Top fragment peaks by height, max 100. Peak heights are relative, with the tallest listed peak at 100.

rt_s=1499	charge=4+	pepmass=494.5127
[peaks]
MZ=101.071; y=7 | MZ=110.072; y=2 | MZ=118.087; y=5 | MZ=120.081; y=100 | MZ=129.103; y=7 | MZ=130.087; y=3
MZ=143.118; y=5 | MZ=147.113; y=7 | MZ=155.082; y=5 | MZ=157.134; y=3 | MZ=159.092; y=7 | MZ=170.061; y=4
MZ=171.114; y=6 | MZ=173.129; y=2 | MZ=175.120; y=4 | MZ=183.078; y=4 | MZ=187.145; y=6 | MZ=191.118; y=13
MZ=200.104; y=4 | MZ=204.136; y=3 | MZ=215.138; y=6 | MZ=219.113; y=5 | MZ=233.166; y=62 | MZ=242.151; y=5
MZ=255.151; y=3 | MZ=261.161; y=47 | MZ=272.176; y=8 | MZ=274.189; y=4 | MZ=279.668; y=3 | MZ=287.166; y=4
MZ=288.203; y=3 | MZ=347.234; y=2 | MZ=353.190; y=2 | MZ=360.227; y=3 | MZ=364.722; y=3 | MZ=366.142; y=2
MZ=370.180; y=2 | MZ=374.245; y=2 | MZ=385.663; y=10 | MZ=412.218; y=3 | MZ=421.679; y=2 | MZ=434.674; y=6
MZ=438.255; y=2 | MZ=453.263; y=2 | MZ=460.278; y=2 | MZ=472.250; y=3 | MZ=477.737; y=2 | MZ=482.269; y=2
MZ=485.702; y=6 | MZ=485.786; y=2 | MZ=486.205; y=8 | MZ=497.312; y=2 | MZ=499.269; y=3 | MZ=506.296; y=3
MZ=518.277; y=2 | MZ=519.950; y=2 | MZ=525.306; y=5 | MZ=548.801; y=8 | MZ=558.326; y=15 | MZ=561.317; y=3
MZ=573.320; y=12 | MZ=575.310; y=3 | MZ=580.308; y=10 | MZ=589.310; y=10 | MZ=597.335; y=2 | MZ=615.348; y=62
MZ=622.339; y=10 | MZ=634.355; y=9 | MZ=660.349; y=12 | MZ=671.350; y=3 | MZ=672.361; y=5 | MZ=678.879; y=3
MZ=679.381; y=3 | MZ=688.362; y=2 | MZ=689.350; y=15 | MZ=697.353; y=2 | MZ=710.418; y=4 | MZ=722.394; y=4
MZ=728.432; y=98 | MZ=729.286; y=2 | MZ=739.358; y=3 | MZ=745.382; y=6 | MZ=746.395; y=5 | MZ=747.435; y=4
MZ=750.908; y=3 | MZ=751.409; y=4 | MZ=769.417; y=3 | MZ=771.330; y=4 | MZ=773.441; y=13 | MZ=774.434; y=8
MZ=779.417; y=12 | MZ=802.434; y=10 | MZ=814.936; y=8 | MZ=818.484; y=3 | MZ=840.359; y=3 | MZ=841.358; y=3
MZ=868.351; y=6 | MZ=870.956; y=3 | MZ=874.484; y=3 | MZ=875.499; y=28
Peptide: FAQAGGSLFVMRHPESLK
Probability correct: 99%
Mods: none
Elemental formula: C89H139N25O24S
Explained intensity: 26%
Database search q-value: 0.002
From protein: CO-methylating acetyl-CoA synthase corrinoid iron-sulfur protein small subunit /acetyl-CoA decarbonylase/synthase delta subunit (SAMN02745219_00977, A0A1M6DMW6)
Location: 284-301
Neutral mass: 1974.022 Da
Residues the ladder does not order: F1-A2, M11-H13, P14-E15, S16-L17
Identified fragments: 101.071 immonium Q, 110.072 immonium H, 120.081 immonium F, 129.103 y1-H2O, 130.087 y1-NH3, 147.113 y1, 191.118 a2, 219.113 b2, 287.166 y5^2, 347.234 y3, 360.227 int LFV, 499.269 y8^2, 519.950 y14^3, 548.801 y9^2, 573.320 y5, 622.339 y10^2, 678.879 y11^2, 679.381 y11^2 iso1, 722.394 y12^2, 750.908 y13^2, 751.409 y13^2 iso1, 779.417 y14^2, 814.936 y15^2

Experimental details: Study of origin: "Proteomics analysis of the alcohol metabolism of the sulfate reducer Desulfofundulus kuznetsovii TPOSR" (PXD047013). The sample derives from Desulfofundulus sp. TPOSR. The sample: strain: TPOSR (DSM 110707); genome: GCF_011393055.1; material: cells; treatment: lactate (20 mM) as electron donor; time: mid-exponential phase. The proteins underwent trypsin digestion. Mass spectrometer Orbitrap Exploris 480, fragmentation HCD.